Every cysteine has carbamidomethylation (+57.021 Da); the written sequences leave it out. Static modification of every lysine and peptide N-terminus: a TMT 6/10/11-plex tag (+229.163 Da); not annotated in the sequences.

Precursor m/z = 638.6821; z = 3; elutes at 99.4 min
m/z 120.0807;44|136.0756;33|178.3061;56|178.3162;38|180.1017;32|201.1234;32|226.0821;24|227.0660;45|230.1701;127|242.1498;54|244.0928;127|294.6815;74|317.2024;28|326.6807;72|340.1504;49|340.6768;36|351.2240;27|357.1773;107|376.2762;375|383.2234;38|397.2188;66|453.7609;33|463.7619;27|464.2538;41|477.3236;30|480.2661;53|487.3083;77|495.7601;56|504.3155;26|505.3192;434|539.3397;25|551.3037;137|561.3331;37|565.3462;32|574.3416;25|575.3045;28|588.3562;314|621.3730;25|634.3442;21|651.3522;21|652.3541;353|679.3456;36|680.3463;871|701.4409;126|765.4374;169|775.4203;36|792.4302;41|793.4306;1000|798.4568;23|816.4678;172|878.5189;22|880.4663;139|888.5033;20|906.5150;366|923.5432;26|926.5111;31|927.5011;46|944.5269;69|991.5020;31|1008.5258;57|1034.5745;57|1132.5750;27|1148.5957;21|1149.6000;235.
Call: SYAELLQDLM[+15.9949]EK
Estimated probability: 99%
Monoisotopic mass: 1913.0222 Da
Error: +1.2 ppm
Bond coverage: 11 of 11
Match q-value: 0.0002
Labelled peaks:
m/z 120.0807;44 = ?|136.0756;33 = Y immonium|178.3061;56 = ?|178.3162;38 = ?|180.1017;32 = ?|201.1234;32 = ?|226.0821;24 = ?|227.0660;45 = ?|230.1701;127 = intact tag|242.1498;54 = internal LQ|244.0928;127 = internal QD|294.6815;74 = y3-CH4SO^2|317.2024;28 = b1|326.6807;72 = y3^2|340.1504;49 = ?|340.6768;36 = ?|351.2240;27 = y4-CH4SO^2|357.1773;107 = internal LQD|376.2762;375 = y1|383.2234;38 = y4^2|397.2188;66 = ?|453.7609;33 = ?|463.7619;27 = ?|464.2538;41 = ?|477.3236;30 = ?|480.2661;53 = b2|487.3083;77 = y2-H2O|495.7601;56 = y6-H2O^2|504.3155;26 = ?|505.3192;434 = y2|539.3397;25 = ?|551.3037;137 = b3|561.3331;37 = ?|565.3462;32 = ?|574.3416;25 = ?|575.3045;28 = ?|588.3562;314 = y3-CH4SO|621.3730;25 = ?|634.3442;21 = y3-H2O|651.3522;21 = ?|652.3541;353 = y3|679.3456;36 = ?|680.3463;871 = b4|701.4409;126 = y4-CH4SO|765.4374;169 = y4|775.4203;36 = b5-H2O|792.4302;41 = ?|793.4306;1000 = b5|798.4568;23 = ?|816.4678;172 = y5-CH4SO|878.5189;22 = a6|880.4663;139 = y5|888.5033;20 = b6-H2O|906.5150;366 = b6|923.5432;26 = ?|926.5111;31 = ?|927.5011;46 = ?|944.5269;69 = y6-CH4SO|991.5020;31 = y6-NH3|1008.5258;57 = y6|1034.5745;57 = b7|1132.5750;27 = b8-NH3|1148.5957;21 = ?|1149.6000;235 = b8.

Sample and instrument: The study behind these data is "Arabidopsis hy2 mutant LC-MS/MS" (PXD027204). The sample was obtained from Arabidopsis thaliana. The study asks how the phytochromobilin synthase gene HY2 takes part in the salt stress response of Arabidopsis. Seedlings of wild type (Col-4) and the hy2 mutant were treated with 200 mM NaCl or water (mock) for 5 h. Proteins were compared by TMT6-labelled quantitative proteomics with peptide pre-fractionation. Conditions of this sample: strain: Col-4; material: seedlings; genotype: wild type; medium: half-strength Murashige and Skoog, 1% sucrose, agar; fraction: 5. For digestion, trypsin was used. Fragmentation by HCD; spectra measured on Orbitrap Fusion Lumos.